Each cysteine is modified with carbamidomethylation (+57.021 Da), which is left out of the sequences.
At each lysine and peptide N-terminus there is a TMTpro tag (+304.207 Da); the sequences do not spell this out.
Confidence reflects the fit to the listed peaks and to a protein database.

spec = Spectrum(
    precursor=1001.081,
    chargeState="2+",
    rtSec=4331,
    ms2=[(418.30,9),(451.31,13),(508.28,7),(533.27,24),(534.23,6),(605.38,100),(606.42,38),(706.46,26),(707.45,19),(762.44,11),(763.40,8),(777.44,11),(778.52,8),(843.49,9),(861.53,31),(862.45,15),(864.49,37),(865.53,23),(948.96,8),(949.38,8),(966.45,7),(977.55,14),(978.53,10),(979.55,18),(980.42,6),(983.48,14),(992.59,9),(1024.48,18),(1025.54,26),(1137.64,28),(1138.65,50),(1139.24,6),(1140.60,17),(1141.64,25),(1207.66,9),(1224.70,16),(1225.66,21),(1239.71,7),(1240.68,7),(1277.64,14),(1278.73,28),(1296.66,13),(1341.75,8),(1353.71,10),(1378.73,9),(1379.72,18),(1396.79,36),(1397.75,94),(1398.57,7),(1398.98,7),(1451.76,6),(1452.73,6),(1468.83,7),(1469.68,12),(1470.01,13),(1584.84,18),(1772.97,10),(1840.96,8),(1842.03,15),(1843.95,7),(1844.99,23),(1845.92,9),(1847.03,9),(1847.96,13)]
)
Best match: IDQTVYLSATPGK, 99%
PTMs: only the fixed ones; Elemental formula: C78[13C]14H151N17[15N]4O27; Bonds covered: 11 of 12; Protein match: UvrABC system protein B (uvrB, A0A291Q5Z6); Neutral mass: 2000.147 Da
Assignments:
b1	418.30
y1	451.31
y2	508.28
b2	533.27
b2 iso1	534.23
y3	605.38
y3 iso1	606.42
y4	706.46
b4	762.44
y5	777.44
b5-H2O	843.49
b5	861.53
b5 iso1	862.45
y6	864.49
y6 iso1	865.53
y7	977.55
y7 iso1	978.53
b6	1024.48
b7	1137.64
y8	1140.60
b8-NH3	1207.66
b8	1224.70
y9	1239.71
b9-H2O	1277.64
b9-NH3	1278.73
b10-H2O	1378.73
b10-NH3	1379.72
b10	1396.79
y11-NH3	1451.76
y11-NH3 iso1	1452.73
y11	1468.83

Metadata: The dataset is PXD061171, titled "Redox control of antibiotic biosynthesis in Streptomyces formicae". The sample analysed here came from Streptomyces formicae. Experimental condition: material: whole-cell biomass; medium: SFM agar; time: 5 days growth. The proteins were cleaved with trypsin. Which instrument and fragmentation? Orbitrap Eclipse and CID. Fragments were measured at unit resolution, so match them within 0.5 m/z.